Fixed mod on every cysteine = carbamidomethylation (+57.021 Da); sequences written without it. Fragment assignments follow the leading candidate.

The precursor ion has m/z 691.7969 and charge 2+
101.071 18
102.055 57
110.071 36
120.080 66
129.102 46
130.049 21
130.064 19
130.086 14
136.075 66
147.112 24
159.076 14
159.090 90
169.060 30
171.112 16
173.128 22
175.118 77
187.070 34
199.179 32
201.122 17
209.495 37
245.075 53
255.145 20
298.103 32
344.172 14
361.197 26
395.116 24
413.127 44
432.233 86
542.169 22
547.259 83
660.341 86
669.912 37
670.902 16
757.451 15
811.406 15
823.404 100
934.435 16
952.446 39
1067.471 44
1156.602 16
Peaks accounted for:
m/z 823.404: y6
m/z 159.090: immonium W
m/z 660.341: y5
m/z 432.233: y3
m/z 547.259: y4
m/z 175.118: y1
m/z 136.075: immonium Y
m/z 102.055: a1
m/z 245.075: int ED
m/z 1067.471: y8
m/z 413.127: b4-H2O
m/z 952.446: y7
m/z 187.070: b2
m/z 298.103: b3-H2O
m/z 169.060: b2-H2O
m/z 361.197: y2
m/z 542.169: b5-H2O
m/z 934.435: y7-H2O
m/z 159.076: a2
m/z 344.172: y2-NH3
Candidates:
1. EGEDEYLDAWR 0.99
Modifications: none; Molecular formula: C60H83N15O23; Calculated mass: 1381.5786 Da; Error: +0.5 ppm; Explained intensity: 66%; Bond coverage: 9 of 10; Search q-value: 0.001; Order not shown by the fragments: E1-G2

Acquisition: Digestion was done with trypsin. Acquisition was done on Q Exactive HF-X.